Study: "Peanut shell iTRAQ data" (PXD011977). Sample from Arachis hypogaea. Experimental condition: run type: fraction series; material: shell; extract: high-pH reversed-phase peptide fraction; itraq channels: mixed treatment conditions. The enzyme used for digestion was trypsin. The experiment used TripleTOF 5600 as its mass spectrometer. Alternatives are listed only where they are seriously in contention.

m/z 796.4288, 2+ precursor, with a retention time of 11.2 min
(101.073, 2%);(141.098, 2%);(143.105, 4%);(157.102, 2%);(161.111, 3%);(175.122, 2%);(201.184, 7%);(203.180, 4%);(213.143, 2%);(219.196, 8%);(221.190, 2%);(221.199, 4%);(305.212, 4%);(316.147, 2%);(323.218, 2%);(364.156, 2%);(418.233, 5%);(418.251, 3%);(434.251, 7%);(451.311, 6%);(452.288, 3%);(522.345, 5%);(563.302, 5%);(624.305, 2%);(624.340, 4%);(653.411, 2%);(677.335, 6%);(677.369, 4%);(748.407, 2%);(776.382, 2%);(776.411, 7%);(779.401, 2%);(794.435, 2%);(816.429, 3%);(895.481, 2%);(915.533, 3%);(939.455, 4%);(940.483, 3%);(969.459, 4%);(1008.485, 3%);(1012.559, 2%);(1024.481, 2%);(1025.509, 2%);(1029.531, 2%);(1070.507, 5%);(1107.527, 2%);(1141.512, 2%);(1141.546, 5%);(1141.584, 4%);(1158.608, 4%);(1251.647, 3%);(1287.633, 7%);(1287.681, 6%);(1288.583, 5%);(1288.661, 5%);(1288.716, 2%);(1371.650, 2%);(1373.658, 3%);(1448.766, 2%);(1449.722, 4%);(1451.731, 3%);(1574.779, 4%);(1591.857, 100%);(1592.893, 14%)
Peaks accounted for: y1 = 451.311, y2 = 522.345, y5 = 915.533, y7 = 1158.608, b1 = 434.251, b2 = 563.302, b3 = 677.335, b4 = 776.411, b5 = 939.455, b6 = 1070.507, b7 = 1141.546, y6-NH3 = 1012.559, y7-NH3 = 1141.584, a4 = 748.407, precursor = 1591.857, tag ion = 305.212
Best hit: [iTRAQ8plex]-EENVYMAK[iTRAQ8plex] [99%]
Mods: an iTRAQ 8-plex tag on the N-terminus and an iTRAQ 8-plex tag on K8; Formula: C56[13C]14H114N16[15N]2O21S; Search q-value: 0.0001; Observed mass: 1590.843 Da; Order not fixed by the main ion series: none